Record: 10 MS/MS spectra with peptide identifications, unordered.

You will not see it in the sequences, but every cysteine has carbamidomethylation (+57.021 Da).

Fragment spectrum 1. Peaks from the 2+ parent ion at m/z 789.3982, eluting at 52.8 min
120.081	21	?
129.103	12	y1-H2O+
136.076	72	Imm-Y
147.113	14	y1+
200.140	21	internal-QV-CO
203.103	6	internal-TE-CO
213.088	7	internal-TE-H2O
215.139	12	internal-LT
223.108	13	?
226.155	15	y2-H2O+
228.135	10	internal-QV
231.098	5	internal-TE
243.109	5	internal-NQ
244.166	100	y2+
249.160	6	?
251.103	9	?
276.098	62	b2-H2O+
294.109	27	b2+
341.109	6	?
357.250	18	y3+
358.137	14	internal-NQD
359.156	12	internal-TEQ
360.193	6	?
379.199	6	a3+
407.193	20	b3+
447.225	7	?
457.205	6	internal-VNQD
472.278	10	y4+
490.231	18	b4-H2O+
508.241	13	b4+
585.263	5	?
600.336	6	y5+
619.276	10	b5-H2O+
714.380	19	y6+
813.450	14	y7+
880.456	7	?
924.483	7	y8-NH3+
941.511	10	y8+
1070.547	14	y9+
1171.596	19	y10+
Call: (carb)-SYLTEQVNQDLPK
P(correct): 99%
Modified residues: carbamylation on the N-terminus | Chemical formula: C68H108N18O25 | Monoisotopic mass: 1576.7733 Da | Share of listed intensity explained: 88% | Cleavages seen: 11 of 12

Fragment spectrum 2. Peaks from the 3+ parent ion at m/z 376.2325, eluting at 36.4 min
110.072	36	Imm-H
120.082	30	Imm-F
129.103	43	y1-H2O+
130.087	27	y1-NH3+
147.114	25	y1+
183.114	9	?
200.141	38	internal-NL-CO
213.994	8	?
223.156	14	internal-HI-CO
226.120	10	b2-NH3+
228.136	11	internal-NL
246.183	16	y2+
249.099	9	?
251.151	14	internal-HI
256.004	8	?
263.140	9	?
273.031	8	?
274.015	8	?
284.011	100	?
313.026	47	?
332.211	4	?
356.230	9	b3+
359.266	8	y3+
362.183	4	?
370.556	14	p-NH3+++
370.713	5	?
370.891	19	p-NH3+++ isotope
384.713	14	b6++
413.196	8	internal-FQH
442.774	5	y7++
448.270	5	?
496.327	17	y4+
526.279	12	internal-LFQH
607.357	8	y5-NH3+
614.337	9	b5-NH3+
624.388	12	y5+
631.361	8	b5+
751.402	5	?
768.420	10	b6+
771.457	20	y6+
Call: KNLFQHIVK
P(correct): 99%
Modified residues: none | Chemical formula: C53H87N15O12 | Monoisotopic mass: 1125.6659 Da | Share of listed intensity explained: 66% | Cleavages seen: 7 of 8

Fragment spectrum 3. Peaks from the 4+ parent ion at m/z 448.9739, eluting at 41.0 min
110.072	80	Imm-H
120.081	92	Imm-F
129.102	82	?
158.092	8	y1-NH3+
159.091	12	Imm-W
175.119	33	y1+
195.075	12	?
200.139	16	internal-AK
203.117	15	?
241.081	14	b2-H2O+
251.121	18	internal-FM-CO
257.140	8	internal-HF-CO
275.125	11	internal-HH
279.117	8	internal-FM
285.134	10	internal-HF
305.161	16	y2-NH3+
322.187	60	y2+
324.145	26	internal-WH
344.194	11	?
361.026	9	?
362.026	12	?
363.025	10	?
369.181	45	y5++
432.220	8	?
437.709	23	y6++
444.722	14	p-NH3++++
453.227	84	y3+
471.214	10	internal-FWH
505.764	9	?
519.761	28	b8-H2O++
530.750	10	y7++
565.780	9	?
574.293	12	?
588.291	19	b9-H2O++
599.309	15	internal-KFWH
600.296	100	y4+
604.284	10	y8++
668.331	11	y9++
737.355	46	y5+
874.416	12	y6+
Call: EEAKKFWHHFMFR
P(correct): 99%
Modified residues: none | Chemical formula: C86H117N23O18S | Monoisotopic mass: 1791.8668 Da | Share of listed intensity explained: 82% | Cleavages seen: 9 of 12

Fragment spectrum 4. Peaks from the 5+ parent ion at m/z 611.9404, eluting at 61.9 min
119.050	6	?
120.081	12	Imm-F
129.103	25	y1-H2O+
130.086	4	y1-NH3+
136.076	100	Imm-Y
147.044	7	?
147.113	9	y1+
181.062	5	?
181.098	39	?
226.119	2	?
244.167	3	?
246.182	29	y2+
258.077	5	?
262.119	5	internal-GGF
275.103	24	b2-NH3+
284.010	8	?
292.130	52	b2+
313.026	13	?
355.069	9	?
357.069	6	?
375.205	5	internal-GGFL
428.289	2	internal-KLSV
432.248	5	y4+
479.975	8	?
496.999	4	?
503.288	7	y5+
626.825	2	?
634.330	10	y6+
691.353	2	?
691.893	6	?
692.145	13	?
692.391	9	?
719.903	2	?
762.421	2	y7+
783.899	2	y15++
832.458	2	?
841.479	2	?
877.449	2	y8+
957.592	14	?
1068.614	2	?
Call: YQGGFLISRLIKLSVEGFAVDKMAGEVK
P(correct): 90%
Modified residues: none | Chemical formula: C140H227N35O39S | Monoisotopic mass: 3054.6576 Da | Share of listed intensity explained: 64% | Cleavages seen: 9 of 27

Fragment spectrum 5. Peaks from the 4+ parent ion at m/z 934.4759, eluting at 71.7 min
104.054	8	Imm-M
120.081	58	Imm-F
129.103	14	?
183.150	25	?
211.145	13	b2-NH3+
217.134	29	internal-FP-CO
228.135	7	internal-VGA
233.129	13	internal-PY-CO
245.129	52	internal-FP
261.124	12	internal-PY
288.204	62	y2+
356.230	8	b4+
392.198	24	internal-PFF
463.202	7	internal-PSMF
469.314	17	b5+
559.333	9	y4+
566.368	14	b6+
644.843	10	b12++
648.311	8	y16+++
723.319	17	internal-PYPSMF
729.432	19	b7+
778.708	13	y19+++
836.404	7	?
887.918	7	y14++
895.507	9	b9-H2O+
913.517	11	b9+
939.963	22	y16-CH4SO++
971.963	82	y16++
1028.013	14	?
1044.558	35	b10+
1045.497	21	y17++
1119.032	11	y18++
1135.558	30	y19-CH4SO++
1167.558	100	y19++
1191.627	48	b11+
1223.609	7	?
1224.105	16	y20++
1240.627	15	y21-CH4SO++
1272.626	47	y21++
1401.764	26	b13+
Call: KVGALPYPSMFPLPFFPAFSQSM(ox)YPFPDRDLR
P(correct): 90%
Modified residues: oxidation on M23 | Chemical formula: C179H256N40O44S2 | Monoisotopic mass: 3733.8466 Da | Share of listed intensity explained: 93% | Cleavages seen: 15 of 31

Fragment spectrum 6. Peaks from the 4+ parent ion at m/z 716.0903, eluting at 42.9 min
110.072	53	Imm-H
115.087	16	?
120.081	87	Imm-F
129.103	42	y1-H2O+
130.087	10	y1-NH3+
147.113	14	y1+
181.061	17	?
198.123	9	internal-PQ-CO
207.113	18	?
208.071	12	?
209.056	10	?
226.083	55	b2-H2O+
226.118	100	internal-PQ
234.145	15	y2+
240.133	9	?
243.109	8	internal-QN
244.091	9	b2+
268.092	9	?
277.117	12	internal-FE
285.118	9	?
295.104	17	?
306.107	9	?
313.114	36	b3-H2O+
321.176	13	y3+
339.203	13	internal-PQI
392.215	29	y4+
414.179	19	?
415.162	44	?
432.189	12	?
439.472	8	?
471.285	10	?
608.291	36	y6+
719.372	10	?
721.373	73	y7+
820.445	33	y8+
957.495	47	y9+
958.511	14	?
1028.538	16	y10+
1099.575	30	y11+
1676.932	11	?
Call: ENSFEM(ox)QKGDQNPQIAAHVISEASSK
P(correct): 90%
Modified residues: oxidation on M6 | Chemical formula: C119H189N35O45S | Monoisotopic mass: 2860.3298 Da | Share of listed intensity explained: 74% | Cleavages seen: 11 of 25

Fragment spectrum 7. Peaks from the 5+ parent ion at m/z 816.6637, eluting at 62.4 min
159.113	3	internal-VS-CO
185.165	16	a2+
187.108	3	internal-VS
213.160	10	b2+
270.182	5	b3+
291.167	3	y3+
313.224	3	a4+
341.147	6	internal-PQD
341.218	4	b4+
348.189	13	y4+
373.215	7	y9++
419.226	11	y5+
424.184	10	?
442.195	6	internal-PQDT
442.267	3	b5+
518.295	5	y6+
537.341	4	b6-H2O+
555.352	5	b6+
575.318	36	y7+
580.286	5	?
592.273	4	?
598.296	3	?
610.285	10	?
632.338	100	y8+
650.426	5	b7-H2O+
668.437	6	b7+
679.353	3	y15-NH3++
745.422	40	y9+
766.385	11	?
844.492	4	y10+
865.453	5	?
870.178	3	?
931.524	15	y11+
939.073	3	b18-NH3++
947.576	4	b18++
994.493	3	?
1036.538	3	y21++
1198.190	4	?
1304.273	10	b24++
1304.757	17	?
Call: VLGATLLPDLIQKVLTFALSEEVRPQDTVSVIGGVAGGSK isolated at M+1
P(correct): 90%
Modified residues: none | Chemical formula: C183H309N47O57 | Monoisotopic mass: 4077.2725 Da | Share of listed intensity explained: 82% | Cleavages seen: 18 of 39

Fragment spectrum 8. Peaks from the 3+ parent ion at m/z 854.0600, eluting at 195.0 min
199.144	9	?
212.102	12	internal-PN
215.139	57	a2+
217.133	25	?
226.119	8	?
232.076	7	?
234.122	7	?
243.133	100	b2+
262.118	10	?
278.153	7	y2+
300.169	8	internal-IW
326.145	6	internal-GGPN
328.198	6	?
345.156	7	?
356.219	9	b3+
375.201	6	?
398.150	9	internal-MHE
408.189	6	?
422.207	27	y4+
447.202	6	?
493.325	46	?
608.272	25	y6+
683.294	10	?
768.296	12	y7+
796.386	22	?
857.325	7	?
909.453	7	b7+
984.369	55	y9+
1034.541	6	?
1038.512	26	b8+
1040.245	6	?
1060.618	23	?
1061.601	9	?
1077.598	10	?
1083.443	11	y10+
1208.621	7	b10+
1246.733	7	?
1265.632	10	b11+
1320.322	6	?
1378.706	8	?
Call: IEIWVMHEIGGPNVESCGEGSMK isolated at M+1
P(correct): 85%
Competing matches: other [15%]
Modified residues: only the fixed ones | Chemical formula: C109H171N29O36S3 | Monoisotopic mass: 2558.1604 Da | Share of listed intensity explained: 60% | Cleavages seen: 12 of 22

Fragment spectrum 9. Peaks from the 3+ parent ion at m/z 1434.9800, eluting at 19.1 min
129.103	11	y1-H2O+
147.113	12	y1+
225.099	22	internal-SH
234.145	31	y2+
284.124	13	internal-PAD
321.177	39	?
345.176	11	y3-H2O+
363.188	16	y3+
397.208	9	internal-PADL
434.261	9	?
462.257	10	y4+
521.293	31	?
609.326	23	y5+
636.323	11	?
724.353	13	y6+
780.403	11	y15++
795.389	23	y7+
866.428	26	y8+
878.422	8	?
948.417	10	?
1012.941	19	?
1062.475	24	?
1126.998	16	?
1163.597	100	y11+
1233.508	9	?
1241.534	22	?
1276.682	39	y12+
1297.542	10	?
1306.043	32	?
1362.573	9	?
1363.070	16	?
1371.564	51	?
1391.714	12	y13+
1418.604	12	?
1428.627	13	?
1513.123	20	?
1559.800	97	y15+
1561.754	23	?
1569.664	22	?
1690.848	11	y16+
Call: (ac)-ECCEKPLLEKSHCIAEVENDEMPADLPSLAADFVESK
P(correct): 90%
Modified residues: acetylation on the N-terminus | Chemical formula: C182H288N46O66S4 | Monoisotopic mass: 4301.9477 Da | Share of listed intensity explained: 55% | Cleavages seen: 13 of 36

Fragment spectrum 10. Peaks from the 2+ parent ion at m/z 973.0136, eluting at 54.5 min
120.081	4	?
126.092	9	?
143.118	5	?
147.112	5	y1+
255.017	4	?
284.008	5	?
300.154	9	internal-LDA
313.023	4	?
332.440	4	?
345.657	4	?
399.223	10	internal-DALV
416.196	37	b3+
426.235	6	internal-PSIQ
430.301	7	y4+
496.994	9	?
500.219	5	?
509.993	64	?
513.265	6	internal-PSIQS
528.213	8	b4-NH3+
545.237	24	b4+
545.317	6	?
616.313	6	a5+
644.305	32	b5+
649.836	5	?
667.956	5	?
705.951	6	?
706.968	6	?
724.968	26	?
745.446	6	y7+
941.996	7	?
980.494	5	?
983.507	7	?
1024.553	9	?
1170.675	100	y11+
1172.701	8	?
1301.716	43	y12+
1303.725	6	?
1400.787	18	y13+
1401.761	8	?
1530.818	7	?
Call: (ac)-MNKEVMPSIQSLDALVK
P(correct): 90%
Modified residues: acetylation on the N-terminus | Chemical formula: C84H145N21O27S2 | Monoisotopic mass: 1944.0060 Da | Share of listed intensity explained: 58% | Cleavages seen: 7 of 16

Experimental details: Derived from Homo sapiens. Peptides were produced with trypsin as the protease. Dissociation method: HCD.